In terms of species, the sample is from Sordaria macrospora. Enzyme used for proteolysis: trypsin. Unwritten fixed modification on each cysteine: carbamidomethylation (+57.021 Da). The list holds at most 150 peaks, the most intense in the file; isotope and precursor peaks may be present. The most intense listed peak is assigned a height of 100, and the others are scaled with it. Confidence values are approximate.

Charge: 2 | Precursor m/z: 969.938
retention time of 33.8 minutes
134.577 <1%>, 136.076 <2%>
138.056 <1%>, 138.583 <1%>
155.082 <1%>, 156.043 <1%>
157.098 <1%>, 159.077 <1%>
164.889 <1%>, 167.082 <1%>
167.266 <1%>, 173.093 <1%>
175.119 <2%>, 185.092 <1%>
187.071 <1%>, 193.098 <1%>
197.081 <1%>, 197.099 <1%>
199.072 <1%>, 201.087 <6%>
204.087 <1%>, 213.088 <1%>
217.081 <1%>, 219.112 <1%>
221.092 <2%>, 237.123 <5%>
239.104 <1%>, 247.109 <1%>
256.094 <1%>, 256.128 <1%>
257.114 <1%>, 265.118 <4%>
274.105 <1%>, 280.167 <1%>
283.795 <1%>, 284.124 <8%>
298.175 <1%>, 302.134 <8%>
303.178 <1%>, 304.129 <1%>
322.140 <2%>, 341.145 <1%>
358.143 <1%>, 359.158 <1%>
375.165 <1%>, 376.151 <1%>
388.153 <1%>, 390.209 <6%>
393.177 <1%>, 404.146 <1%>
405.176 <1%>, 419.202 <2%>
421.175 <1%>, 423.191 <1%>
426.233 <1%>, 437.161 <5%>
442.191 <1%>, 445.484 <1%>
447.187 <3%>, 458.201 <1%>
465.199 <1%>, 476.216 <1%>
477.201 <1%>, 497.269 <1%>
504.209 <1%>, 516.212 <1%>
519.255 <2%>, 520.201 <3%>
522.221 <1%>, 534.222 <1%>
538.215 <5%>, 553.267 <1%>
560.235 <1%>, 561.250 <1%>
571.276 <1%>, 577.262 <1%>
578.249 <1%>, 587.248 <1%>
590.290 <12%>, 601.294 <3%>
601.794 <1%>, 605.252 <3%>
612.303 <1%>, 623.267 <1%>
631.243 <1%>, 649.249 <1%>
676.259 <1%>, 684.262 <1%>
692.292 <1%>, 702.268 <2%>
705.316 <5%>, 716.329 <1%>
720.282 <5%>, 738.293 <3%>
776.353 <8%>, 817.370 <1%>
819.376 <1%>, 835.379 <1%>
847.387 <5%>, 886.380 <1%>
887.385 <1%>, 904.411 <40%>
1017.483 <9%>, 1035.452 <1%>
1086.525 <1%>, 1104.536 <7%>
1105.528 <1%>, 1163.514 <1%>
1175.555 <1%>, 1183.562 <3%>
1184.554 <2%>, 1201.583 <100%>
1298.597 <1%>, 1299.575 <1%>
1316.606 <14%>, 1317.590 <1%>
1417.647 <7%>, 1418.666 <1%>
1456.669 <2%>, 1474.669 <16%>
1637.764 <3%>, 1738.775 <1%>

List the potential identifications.
AETYGTDPSIGAADAESQR
ID confidence: near certain, 99%

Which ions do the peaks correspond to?
175.119 y1
303.178 y2
390.209 y3
519.255 y4
590.290 y5
705.316 y6
776.353 y7
847.387 y8
904.411 y9
1017.483 y10
1104.536 y11
1201.583 y12
601.294 y12++
1316.606 y13
1417.647 y14
1474.669 y15
819.376 y16++
1738.775 y17
201.087 b2
302.134 b3
465.199 b4
522.221 b5
623.267 b6
738.293 b7
1035.452 b10
1163.514 b12
1086.525 y11-H2O
1183.562 y12-H2O
1298.597 y13-H2O
1299.575 y13-NH3
1456.669 y15-H2O
284.124 b3-H2O
447.187 b4-H2O
504.209 b5-H2O
605.252 b6-H2O
720.282 b7-H2O
173.093 a2
157.098 internal PS-CO
159.077 internal GT
167.082 internal PS-H2O
185.092 internal PS
187.071 internal AD
193.098 internal YG-CO
199.072 internal TD-H2O
213.088 internal DP
217.081 internal TD
221.092 internal YG
237.123 internal TY-CO
247.109 internal TY-H2O
256.094 internal GTD-H2O
265.118 internal TY
274.105 internal GTD
280.167 internal PSI-H2O
298.175 internal PSI
304.129 internal TYG-H2O
322.140 internal TYG
426.233 internal PSIGA
497.269 internal PSIGAA
136.076 Imm-Y
601.794 y12++ isotope